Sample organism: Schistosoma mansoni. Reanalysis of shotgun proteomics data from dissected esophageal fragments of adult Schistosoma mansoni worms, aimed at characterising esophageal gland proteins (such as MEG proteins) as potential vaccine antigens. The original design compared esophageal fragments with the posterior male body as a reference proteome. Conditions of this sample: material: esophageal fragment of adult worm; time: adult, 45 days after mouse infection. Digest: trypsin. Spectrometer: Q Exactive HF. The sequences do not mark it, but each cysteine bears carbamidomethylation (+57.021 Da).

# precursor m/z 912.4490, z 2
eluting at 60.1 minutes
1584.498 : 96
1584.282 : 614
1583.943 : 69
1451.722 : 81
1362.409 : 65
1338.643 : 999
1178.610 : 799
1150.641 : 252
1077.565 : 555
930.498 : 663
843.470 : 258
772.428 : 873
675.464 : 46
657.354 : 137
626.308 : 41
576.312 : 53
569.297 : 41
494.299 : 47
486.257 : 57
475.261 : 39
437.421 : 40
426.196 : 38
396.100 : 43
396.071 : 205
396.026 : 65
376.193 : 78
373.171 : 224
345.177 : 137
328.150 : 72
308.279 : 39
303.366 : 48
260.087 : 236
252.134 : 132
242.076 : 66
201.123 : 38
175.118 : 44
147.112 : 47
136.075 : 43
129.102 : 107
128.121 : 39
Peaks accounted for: 175.118 y1 +R, 376.193 y3 +SN, 475.261 y4 +V, 576.312 y5 +T, 772.428 y7 +PV, 843.470 y8 +A, 930.498 y9 +S, 1077.565 y10 +F, 1178.610 y11 +T, 1338.643 y12 +C, 1451.722 y13 +I, 260.087 b3 +GSD, 373.171 b4 +L, 486.257 b5 +I, 242.076 b3-H2O, 345.177 a4, 201.123 int. VT
Plausible peptides:
1. GSDLICTFSAPVTVSNR (confident, 99%)
Chemical formula: C77H126N22O27S
Calculated monoisotopic mass: 1822.8883 Da
Precursor mass error: -2.7 ppm
Explained intensity: 69%
Cleavages seen: 12 of 16
Protein: Transcription factor Pcc1 (G4LYV2)
Position in protein: 58-74
Species: Schistosoma mansoni
Observed mass: 1822.883 Da
Stretches of unproven order: G1-D3, P11-V12, S15-N16